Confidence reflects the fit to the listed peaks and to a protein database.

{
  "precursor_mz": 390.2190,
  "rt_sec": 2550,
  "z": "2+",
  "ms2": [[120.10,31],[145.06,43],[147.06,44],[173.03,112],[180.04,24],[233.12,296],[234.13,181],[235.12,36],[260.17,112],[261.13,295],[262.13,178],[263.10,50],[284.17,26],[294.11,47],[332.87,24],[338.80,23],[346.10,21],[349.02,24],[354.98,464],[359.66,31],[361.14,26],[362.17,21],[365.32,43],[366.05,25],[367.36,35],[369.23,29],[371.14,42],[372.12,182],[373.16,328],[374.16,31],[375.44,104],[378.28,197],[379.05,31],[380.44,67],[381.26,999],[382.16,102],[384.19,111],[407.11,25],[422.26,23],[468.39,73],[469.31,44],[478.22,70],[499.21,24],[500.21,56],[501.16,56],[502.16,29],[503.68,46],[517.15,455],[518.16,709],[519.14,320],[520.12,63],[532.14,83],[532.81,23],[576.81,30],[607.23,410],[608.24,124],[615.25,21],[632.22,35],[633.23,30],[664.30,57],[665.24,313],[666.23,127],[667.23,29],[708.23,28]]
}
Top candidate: ATEALFK, high, 99%
PTMs: none; Calculated mass: 778.4225 Da; Precursor mass error: +1.2 ppm; Intensity explained: 36%; Protein: Acyl-CoA thioester hydrolase YciA (yciA, P0A8Z0); Residues: 110-116; Taxon: Escherichia coli; Measured neutral mass: 778.423 Da; Residues whose order the peaks leave open: A1-T2
Fragment matches: 120.10: imm. F | 145.06: a2+ | 147.06: y1+ | 173.03: b2+ | 284.17: b3-H2O+ | 294.11: y2+ | 354.98: y6++ or b4-H2O+ | 373.16: b4+ | 374.16: b4+ 13C | 381.26: prec-H2O++ | 407.11: y3+ | 478.22: y4+ | 607.23: y5+ | 608.24: y5+ 13C | 615.25: b6-H2O+

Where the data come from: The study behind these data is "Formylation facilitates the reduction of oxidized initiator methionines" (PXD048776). Derived from Escherichia coli. Sample details: method: C18 nanoLC, Orbitrap Fusion Lumos, positive mode, DDA CID. Digestion was done with trypsin. Fragmentation was carried out by CID. Low-resolution MS/MS; allow 0.5 m/z on fragment masses.